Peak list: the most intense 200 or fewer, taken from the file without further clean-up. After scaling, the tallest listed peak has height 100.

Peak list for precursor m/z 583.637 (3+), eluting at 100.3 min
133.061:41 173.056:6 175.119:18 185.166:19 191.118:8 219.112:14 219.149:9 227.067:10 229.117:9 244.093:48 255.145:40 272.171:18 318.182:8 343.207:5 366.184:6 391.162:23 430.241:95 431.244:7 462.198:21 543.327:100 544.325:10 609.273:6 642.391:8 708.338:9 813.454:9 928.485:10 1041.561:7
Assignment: DQFAFVLDGNVISAPR
Estimated probability: 99%
Chemical formula: C79H121N21O24
Bond coverage: 13 of 15
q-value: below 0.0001
Source protein: Protein translocase subunit SecD (secD, A0ACD4BAY9)
Residues: 276-291
Precursor neutral mass: 1747.889 Da
Annotation:
* 173.056 = internal DG
* 175.119 = y1+
* 191.118 = internal FA-CO
* 219.112 = internal FA
* 227.067 = b2-NH3+
* 229.117 = internal LD
* 244.093 = b2+
* 255.145 = y2-NH3+
* 272.171 = y2+
* 318.182 = internal AFV
* 343.207 = y3+
* 366.184 = internal FAF
* 391.162 = b3+
* 430.241 = y4+
* 431.244 = y4+ isotope
* 462.198 = b4+
* 543.327 = y5+
* 544.325 = y5+ isotope
* 609.273 = b5+
* 642.391 = y6+
* 708.338 = b6+
* 813.454 = y8+
* 928.485 = y9+
* 1041.561 = y10+

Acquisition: The analysed material came from Microbacterium sp. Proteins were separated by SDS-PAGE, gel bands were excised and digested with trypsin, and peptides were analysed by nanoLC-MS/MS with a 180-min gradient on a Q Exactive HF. Conditions of this sample: strain: HG3. Digestion enzyme: trypsin. The mass spectrometer was Q Exactive HF.